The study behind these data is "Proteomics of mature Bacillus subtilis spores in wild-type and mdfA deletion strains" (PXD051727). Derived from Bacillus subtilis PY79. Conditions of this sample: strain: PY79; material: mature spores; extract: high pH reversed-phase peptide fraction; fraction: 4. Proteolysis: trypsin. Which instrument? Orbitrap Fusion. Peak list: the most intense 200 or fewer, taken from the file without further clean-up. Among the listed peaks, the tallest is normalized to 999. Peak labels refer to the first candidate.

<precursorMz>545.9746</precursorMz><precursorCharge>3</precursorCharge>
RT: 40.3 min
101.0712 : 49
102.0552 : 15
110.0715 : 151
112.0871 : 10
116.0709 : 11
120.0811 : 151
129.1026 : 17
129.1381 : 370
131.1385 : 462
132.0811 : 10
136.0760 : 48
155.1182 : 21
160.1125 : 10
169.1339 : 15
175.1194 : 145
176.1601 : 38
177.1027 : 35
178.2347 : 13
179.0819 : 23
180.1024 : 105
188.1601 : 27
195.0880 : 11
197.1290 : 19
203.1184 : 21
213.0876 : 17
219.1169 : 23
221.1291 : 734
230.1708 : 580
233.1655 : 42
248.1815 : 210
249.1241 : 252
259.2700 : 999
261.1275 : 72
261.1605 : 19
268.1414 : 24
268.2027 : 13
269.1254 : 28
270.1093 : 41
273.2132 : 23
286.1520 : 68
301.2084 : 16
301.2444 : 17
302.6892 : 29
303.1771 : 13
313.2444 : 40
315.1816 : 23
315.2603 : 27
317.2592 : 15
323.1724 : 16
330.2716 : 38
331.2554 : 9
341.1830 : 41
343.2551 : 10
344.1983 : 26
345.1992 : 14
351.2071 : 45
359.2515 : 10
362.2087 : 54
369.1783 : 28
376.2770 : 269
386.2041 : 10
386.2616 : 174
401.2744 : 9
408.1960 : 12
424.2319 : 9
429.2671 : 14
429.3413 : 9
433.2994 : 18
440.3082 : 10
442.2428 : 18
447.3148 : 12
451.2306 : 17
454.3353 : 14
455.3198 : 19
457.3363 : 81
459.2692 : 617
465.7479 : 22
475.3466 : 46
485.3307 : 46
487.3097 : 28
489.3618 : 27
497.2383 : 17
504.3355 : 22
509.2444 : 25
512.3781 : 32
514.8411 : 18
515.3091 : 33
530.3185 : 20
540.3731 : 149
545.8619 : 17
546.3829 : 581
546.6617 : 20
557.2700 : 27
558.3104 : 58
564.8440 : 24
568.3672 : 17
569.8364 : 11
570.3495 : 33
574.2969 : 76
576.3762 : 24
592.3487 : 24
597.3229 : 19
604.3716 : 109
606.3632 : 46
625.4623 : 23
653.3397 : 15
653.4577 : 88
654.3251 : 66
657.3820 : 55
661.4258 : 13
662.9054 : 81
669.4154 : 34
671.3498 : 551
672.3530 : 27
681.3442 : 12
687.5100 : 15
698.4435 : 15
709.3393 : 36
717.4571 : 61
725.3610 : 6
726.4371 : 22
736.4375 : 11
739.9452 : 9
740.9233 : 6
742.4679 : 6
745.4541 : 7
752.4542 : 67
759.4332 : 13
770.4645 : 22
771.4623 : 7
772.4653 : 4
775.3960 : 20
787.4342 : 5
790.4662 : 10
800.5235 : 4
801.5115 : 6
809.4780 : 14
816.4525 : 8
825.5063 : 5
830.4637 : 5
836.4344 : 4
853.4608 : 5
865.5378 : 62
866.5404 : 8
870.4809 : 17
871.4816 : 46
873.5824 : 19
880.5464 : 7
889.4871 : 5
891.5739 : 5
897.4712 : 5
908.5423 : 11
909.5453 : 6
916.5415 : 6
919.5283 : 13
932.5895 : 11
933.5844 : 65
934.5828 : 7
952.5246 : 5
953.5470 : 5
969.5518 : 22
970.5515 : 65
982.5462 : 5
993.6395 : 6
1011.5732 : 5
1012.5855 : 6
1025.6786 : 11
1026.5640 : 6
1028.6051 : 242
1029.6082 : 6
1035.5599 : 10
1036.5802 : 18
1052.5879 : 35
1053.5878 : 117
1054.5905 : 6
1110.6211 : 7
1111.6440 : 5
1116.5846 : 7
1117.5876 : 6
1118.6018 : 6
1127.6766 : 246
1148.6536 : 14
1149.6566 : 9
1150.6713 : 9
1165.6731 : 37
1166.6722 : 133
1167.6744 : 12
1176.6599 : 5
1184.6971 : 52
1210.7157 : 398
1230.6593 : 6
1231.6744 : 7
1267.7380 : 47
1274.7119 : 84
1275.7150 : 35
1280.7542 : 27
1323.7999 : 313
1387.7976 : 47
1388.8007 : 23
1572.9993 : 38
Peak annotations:
175.1194	y1
303.1771	y2
459.2692	y4
574.2969	y5
671.3498	y6
1028.6051	y7
1127.6766	y8
1274.7119	y9
1387.7976	y10
249.1241	b2
362.2087	b3
509.2444	b4
286.1520	y2-17
442.2428	y4-17
557.2700	y5-17
653.3397	y6-18
654.3251	y6-17
1011.5732	y7-17
1210.7157	y9-64
1323.7999	y10-64
344.1983	b3-18
221.1291	a2
270.1093	int. PDG
369.1783	int. PDGV
408.1960	int. FIM[Oxidation]
497.2383	int. PDGVQ
570.3495	int. K[TMT6plex]PD
604.3716	int. M[Oxidation]VK[TMT6plex]
669.4154	int. VK[TMT6plex]PD
717.4571	int. IM[Oxidation]VK[TMT6plex]
101.0712	Imm-Q
112.0871	Imm-R-17
120.0811	Imm-F
230.1708	tag ion
129.1381	reporter ion
131.1385	reporter ion
672.3530	y6 M+1
1012.5855	y7-17 M+1
1029.6082	y7 M+1
1275.7150	y9 M+1
1388.8007	y10 M+1
Best candidate: TFIM[Oxidation]VK[TMT6plex]PDGVQR
Confidence in the match: very strong
Chemical formula: C70[13C]4H123N18[15N]O20S
Monoisotopic mass: 1634.9017 Da
Share of listed intensity explained: 50%
Cleavages seen: 9 of 11
Protein match: Nucleoside diphosphate kinase (ndk, P31103)
Residues: 5-16
Residues the ladder does not order: T1-F2, G9-V10